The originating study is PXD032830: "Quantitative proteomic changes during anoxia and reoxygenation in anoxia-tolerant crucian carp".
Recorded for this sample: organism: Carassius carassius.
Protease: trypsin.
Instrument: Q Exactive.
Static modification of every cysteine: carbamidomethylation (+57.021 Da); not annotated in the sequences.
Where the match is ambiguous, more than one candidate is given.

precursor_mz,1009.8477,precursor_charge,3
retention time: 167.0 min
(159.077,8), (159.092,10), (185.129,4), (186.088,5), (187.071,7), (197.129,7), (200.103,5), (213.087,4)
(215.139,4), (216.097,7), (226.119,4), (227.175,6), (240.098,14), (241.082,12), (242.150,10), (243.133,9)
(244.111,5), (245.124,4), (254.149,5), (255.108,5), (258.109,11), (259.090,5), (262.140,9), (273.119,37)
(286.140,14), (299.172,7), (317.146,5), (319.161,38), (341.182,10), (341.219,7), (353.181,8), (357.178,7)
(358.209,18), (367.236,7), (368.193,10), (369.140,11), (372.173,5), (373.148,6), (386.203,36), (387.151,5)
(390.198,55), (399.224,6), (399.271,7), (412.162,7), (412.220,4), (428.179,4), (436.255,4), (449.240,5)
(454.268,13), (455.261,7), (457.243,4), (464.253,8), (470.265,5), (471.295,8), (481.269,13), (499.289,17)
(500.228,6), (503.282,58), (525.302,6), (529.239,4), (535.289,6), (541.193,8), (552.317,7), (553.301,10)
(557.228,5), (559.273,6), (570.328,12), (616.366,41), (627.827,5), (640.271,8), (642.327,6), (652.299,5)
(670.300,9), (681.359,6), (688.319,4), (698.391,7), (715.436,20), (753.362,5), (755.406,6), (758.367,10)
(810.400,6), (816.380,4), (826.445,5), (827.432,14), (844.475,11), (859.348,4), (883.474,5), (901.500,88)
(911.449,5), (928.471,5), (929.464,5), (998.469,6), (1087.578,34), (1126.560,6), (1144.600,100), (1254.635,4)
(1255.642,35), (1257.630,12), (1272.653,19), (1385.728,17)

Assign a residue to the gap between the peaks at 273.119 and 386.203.
Here the gap is 113.084, a match for leucine or isoleucine (L/I) with its residue mass of 113.084.

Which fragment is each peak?
b2 (159.077) | imm W (159.092) | LA internal (185.129) | AN internal (186.088) | GE internal (187.071) | AQ internal (200.103) | LE-CO internal (215.139) | SQ internal (216.097) | LL internal (227.175) | QE-H2O internal (240.098) | EE-H2O internal (241.082) | QL internal (242.150) | LE internal (243.133) | a3 (245.124) | b3-H2O (255.108) | QE internal (258.109) | EE internal (259.090) | y2 (262.140) | b3 (273.119) | GEV internal (286.140) | ANL internal (299.172) | TSQ internal (317.146) | y3 (319.161) | NLL internal (341.219) | LAGD internal (357.178) | a4 (358.209) | b4-H2O (368.193) | EEQ-H2O internal (369.140) | LEE internal (372.173) | WGE internal (373.148) | b4 (386.203) | EEQ internal (387.151) | y4 (390.198) | GEVI internal (399.224) | a5 (471.295) | b5 (499.289) | y5 (503.282) | y10-H2O++ (535.289) | b6-H2O (552.317) | b6-NH3 (553.301) | b6 (570.328) | y6 (616.366) | y12-H2O++ (627.827) | b7-NH3 (681.359) | y7 (715.436) | b8-NH3 (810.400) | b8 (827.432) | y8 (844.475) | y9 (901.500) | b9-NH3 (911.449) | b9 (928.471) | y10 (1087.578) | y11 (1144.600) | y12-NH3 (1255.642) | y12 (1272.653)

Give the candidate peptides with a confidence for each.
SANLLAQETSQLEEQLQGWGEVILAGDK (99%)

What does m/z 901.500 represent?
The signal at m/z 901.500 is annotated y9: the last 9 residues (GEVILAGDK), charge 1+.